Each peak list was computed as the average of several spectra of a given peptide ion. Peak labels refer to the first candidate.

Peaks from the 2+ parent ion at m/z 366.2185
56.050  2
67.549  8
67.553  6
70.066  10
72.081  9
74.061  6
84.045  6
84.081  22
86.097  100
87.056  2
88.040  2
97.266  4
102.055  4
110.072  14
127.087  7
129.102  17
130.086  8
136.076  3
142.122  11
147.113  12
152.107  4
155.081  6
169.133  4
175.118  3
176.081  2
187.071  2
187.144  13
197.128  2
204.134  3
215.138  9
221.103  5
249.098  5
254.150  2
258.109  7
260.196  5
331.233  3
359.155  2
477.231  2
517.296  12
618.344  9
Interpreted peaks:
- 147.113: y1 +K
- 260.196: y2 +I
- 331.233: y3 +A
- 517.296: y5 +DA
- 618.344: y6 +T
- 215.138: b2 +LT
- 129.102: y1-H2O
- 130.086: y1-NH3
- 197.128: b2-H2O
- 187.144: a2
- 187.071: int(DA)
- 258.109: int(DAA)
- 359.155: int(TDAA)
- 74.061: Imm-T
- 84.081: Imm-K-NH3
- 86.097: Imm-L/I
- 88.040: Imm-D
Interpretation: LTDAAIK - more likely than not, 65%; else LTGEALK - less likely, 25%

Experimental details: The biological source of the sample is Escherichia coli. Note that fragmentation was by HCD.